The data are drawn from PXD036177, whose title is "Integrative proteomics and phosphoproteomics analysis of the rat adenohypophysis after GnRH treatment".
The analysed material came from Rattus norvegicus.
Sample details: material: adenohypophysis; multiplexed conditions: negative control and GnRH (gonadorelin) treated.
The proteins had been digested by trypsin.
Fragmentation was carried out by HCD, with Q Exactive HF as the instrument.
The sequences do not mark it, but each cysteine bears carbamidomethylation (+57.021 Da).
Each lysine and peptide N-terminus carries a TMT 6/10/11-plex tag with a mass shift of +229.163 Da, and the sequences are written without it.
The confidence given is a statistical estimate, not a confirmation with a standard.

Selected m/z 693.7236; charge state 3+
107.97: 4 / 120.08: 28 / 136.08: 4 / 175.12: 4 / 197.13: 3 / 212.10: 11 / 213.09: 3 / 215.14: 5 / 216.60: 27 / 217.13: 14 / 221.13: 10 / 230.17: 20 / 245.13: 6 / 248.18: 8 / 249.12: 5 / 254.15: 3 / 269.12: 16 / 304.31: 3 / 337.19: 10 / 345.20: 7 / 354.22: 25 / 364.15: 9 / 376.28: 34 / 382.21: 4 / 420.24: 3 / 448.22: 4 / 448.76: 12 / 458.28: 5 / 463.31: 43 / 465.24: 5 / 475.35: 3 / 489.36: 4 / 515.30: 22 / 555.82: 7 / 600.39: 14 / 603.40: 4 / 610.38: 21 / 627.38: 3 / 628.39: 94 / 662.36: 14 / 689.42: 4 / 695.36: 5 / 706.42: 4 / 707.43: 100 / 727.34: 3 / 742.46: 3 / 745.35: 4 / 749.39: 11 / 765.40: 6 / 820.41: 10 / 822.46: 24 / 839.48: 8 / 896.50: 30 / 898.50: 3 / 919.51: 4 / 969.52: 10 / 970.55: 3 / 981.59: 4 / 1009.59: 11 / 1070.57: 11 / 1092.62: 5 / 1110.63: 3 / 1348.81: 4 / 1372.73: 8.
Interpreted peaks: 376.28: y1 +K, 463.31: y2 +S, 610.38: y3 +F, 707.43: y4 +P, 354.22: y4++, 822.46: y5 +D, 969.52: y6 +F, 1070.57: y7 +T, 345.20: b1 +D, 458.28: b2 +I, 515.30: b3 +G, 628.39: b4 +L, 839.48: b6 +PN, 896.50: b7 +G, 1009.59: b8 +L, 1110.63: b9 +T, 1372.73: b11 +FD, 689.42: y4-H2O, 1092.62: b9-H2O, 600.39: a4, 981.59: a8, 197.13: internal LT-H2O, 212.10: internal PN, 213.09: internal DP, 215.14: internal LT, 217.13: internal PF-CO, 221.13: internal TF-CO, 245.13: internal PF, 249.12: internal TF, 269.12: internal PNG, 364.15: internal TFD, 382.21: internal GLPN, 120.08: F immonium, 230.17: whole tag
Likeliest peptide: DIGLPNGLTFDPFSK (99%)
Mods: only the fixed ones
Elemental formula: C91[13C]8H153N19[15N]2O27
Monoisotopic mass: 2078.1454 Da
Explained intensity: 77%
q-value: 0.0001
Protein match: Nidogen-2 (Nid2, B5DFC9)
Protein positions: 1293-1307